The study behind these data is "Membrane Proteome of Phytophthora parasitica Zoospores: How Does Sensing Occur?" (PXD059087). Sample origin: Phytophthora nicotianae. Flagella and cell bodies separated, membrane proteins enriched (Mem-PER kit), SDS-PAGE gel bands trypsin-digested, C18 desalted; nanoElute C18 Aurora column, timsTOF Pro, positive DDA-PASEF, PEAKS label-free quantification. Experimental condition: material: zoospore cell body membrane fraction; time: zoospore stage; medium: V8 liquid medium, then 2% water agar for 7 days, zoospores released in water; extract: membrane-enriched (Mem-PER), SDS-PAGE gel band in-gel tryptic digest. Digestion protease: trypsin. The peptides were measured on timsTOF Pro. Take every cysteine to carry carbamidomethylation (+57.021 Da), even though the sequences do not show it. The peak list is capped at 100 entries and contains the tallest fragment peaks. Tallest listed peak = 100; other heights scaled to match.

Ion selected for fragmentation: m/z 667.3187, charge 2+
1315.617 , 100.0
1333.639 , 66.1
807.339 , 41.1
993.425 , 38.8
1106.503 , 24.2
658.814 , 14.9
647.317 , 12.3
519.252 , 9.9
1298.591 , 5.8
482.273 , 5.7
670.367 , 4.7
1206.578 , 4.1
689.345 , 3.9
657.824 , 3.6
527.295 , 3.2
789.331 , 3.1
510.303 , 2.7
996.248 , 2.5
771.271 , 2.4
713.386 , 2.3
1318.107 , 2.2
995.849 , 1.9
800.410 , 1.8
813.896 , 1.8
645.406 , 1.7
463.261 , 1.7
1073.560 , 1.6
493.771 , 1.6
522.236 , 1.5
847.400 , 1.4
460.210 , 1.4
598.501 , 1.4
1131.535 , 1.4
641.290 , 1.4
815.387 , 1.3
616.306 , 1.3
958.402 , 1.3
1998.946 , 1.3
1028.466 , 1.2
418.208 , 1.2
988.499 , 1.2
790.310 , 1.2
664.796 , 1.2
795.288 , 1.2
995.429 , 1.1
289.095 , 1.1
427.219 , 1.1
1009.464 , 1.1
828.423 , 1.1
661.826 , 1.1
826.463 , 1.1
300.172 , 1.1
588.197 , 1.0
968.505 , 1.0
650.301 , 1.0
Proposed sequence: QVLWCQTEGGR
ID confidence: 99%
Mods: only the fixed ones
Chemical formula: C56H88N18O18S
Theoretical neutral mass: 1332.6245 Da
Precursor error: -1.2 ppm
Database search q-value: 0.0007
Neutral mass: 1332.623 Da
Residues whose order the peaks leave open: Q1-V2, E8-R11
Peak labels:
m/z 1333.639: p
m/z 807.339: y7
m/z 993.425: y8
m/z 1106.503: y9
m/z 658.814: p-NH3++
m/z 647.317: y6
m/z 519.252: y5
m/z 527.295: b4
m/z 789.331: y7-H2O
m/z 815.387: b6
m/z 1028.466: b8-NH3
m/z 418.208: y4
m/z 790.310: y7-NH3